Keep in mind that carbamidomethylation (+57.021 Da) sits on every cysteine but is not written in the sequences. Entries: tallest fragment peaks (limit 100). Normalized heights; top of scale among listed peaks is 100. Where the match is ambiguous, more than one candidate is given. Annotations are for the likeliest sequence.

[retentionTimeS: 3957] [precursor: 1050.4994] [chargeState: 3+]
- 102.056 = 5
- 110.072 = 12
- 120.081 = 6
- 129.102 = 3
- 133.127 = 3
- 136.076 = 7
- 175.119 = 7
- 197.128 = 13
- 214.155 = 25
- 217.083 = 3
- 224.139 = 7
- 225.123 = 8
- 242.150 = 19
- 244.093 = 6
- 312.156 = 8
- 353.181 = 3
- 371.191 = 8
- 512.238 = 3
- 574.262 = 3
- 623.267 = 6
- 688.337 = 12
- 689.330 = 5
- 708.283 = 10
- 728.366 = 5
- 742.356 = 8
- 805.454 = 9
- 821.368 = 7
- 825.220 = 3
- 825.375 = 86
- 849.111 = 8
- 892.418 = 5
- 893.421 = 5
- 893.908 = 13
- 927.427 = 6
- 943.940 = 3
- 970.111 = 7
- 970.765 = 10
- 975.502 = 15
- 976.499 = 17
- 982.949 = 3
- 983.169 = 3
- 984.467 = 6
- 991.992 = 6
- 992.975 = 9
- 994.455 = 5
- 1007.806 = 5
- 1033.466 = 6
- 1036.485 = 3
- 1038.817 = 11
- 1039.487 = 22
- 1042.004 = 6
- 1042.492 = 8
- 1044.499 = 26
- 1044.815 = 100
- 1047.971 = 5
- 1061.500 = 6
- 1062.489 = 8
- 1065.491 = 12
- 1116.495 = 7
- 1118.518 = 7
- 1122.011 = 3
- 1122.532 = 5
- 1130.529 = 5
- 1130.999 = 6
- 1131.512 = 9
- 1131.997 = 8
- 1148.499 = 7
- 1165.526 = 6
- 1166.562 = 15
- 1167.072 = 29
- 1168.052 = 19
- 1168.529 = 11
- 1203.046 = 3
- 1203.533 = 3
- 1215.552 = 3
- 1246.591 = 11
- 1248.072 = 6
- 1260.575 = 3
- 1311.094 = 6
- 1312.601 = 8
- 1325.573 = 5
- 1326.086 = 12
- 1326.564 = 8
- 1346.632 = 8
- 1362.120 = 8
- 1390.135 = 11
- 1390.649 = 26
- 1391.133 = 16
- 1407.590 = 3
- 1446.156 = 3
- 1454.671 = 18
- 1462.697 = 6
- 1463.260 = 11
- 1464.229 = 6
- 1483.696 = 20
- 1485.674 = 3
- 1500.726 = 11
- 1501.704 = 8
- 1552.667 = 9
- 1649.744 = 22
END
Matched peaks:
- 175.119: y1
- 708.283: y6
- 821.368: y7
- 892.418: y8
- 1039.487: y9
- 1168.529: y10
- 1552.667: y14
- 1649.744: y15
- 825.375: y15++
- 893.908: y16++
- 992.975: y18++
- 1061.500: y19++
- 1166.562: y21++
- 1246.591: y22++
- 1311.094: y23++
- 1390.135: y25++
- 1454.671: y26++
- 970.111: y26+++
- 1007.806: y27+++
- 242.150: b2
- 371.191: b3
- 1165.526: b10
- 1500.726: b13
- 984.467: y18-NH3++
- 1446.156: y26-NH3++
- 224.139: b2-H2O
- 225.123: b2-NH3
- 353.181: b3-H2O
- 512.238: b5-NH3
- 1148.499: b10-NH3
- 574.262: b10-H2O++
- 1346.632: b12-NH3
- 1483.696: b13-NH3
- 742.356: b13-NH3++
- 982.949: b18-NH3++
- 214.155: a2
- 1044.499: prec-H2O+++
- 1044.815: prec-NH3+++
- 102.056: Imm-E
- 110.072: Imm-H
- 120.081: Imm-F
- 893.421: y8 isotope
- 1167.072: y21++ isotope
- 1390.649: y25++ isotope
What it could be:
* QLEGTECPLHVVHPPTGEEFALGCGVCR	0.90
Molecular formula: C134H209N39O43S3; Calculated monoisotopic mass: 3148.4529 Da; Precursor mass error: +7.5 ppm; Matched intensity: 62%; Bond coverage: 17 of 27; Source protein: E3 ubiquitin-protein ligase MYCBP2 (MYCBP2, O75592); Residues: 4646-4673; Neutral mass: 3148.476 Da; Residues whose order the peaks leave open: G4-T5, P8-L9, P15-E18, G23-C27

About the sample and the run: The sample under study is from Homo sapiens. Experimental condition: extract: whole proteome; method: triplex SILAC (light/medium/heavy), basic reversed-phase fractionation, Q Exactive; silac mix: light DMSO, medium lenalidomide 1 uM, heavy lenalidomide 10 uM; fraction: 07. The peptides come from proteins digested with trypsin. Fragmentation = HCD.